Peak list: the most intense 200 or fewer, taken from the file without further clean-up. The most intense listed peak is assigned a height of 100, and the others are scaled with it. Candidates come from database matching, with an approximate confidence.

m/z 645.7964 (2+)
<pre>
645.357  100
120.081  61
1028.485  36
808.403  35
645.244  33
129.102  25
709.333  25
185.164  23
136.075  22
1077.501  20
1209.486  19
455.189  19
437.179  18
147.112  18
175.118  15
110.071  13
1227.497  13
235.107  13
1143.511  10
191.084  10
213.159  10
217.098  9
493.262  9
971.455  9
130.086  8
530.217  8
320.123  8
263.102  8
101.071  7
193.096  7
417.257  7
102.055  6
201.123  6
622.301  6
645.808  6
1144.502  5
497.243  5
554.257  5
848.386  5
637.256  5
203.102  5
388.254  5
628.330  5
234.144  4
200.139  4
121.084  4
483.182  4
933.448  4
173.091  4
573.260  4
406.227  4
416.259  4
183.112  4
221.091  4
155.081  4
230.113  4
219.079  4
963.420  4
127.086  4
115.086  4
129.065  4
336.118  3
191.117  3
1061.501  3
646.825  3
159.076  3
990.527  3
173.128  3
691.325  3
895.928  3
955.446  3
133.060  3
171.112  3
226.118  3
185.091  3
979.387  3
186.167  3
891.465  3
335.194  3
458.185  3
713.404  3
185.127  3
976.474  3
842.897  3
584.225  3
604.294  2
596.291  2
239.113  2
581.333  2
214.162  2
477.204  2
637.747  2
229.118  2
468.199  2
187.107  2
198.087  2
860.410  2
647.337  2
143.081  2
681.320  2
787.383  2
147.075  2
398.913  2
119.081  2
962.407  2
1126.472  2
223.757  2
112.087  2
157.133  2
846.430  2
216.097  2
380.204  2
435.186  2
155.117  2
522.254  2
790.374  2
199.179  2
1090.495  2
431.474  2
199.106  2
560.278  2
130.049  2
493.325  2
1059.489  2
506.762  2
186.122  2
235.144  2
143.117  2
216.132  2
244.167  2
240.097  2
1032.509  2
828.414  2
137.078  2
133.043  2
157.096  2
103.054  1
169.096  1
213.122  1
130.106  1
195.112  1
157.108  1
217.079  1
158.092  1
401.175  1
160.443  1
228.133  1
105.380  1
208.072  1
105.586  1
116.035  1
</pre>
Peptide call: FDGYVSESATSK
Confidence in the match: very strong
Alternative assignments: none close
PTMs: none; Share of listed intensity explained: 41%; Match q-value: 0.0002; Protein: Long-chain fatty acid transport protein 1 (SLC27A1, Q6PCB7); Location: 463-474; Organism: Homo sapiens; Residues whose order the peaks leave open: none
Fragment annotation: 102.055 [E immonium]; 120.081 [F immonium]; 121.084 [F immonium isotope]; 129.102 [y1-H2O]; 130.086 [y1-NH3]; 130.106 [y1-H2O isotope]; 136.075 [Y immonium]; 137.078 [Y immonium isotope]; 147.112 [y1]; 155.081 [internal AT-H2O]; 159.076 [internal SA]; 169.096 [internal VS-H2O]; 173.091 [internal AT]; 187.107 [internal VS]; 193.096 [internal GY-CO]; 216.132 [y2-H2O]; 217.079 [internal SE]; 221.091 [internal GY]; 234.144 [y2]; 235.107 [a2]; 263.102 [b2]; 320.123 [b3]; 335.194 [y3]; 336.118 [internal DGY]; 406.227 [y4]; 435.186 [internal DGYV]; 455.189 [a4]; 483.182 [b4]; 493.262 [y5]; 604.294 [y6-H2O]; 622.301 [y6]; 691.325 [y7-H2O]; 709.333 [y7]; 808.403 [y8]; 971.455 [y9]; 1028.485 [y10]; 1126.472 [b11-H2O]; 1143.511 [y11]

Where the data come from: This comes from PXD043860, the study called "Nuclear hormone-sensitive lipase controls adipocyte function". Origin (species): Homo sapiens. Enzymatic digestion was performed using trypsin. Acquisition was done on Q Exactive. Fragment m/z values are singly charged equivalents where a charge could be assigned, and as recorded otherwise.